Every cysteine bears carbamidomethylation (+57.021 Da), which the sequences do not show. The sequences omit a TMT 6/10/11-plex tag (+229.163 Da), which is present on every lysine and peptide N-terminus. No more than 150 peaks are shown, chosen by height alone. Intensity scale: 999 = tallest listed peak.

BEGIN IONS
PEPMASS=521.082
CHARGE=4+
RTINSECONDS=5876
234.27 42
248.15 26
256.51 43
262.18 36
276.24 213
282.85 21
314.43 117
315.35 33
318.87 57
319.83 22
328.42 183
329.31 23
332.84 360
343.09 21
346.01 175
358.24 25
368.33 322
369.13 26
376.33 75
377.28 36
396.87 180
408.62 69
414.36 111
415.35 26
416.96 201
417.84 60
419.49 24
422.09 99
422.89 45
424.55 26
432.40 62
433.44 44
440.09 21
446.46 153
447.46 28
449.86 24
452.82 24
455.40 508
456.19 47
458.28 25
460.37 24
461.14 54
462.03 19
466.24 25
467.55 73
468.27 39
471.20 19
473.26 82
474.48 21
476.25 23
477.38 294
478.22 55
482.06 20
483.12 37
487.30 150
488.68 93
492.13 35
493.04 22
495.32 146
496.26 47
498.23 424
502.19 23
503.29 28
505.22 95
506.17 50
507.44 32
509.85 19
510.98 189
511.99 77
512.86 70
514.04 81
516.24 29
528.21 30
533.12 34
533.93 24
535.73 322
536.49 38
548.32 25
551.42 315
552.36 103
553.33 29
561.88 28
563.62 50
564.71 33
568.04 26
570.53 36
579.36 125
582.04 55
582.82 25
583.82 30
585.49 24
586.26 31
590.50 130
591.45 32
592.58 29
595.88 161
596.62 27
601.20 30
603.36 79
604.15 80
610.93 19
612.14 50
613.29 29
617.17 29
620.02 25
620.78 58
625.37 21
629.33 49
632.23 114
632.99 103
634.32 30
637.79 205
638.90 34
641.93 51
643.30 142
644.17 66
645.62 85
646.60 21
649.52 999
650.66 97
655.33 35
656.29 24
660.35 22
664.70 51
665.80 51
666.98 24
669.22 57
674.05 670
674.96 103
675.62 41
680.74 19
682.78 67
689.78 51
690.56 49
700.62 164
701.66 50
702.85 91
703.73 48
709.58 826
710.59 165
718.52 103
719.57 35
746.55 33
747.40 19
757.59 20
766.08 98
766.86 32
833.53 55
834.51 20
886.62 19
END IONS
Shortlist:
1) IAHLAGVKDQLTK (0.99)
Mods: only the fixed ones | Formula: C86[13C]12H168N21[15N]3O24 | Theoretical neutral mass: 2080.2977 Da | Share of listed intensity explained: 43% | From protein: Nucleoprotein TPR (TPR, P12270) | Measured neutral mass: 2080.299 Da
Ions assigned: 276.24: b3++ | 332.84: b4++ | 368.33: b5++ | 376.33: y1+ | 396.87: b6++ | 414.36: b2+ | 415.35: b2+ M+1 | 446.46: b7++ | 455.40: b9+++ | 477.38: y2+ | 478.22: y2+ M+1 | 498.23: b10+++ | 535.73: b11+++ | 551.42: b3+ | 552.36: b3+ M+1 | 590.50: y3+ | 591.45: y3+ M+1 | 595.88: y6++ | 645.62: y7++ | 674.05: y8++ | 709.58: y9++ | 718.52: y4+ | 719.57: y4+ M+1 | 766.08: y10++ | 833.53: y5+ | 834.51: y5+ M+1

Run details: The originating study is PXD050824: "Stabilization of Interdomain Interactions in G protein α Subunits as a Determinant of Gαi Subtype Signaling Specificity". Organism: Homo sapiens. Protease used: trypsin. Fragment spectra were generated by CID and measured on Orbitrap Fusion. Fragment m/z values are accurate only to about 0.5.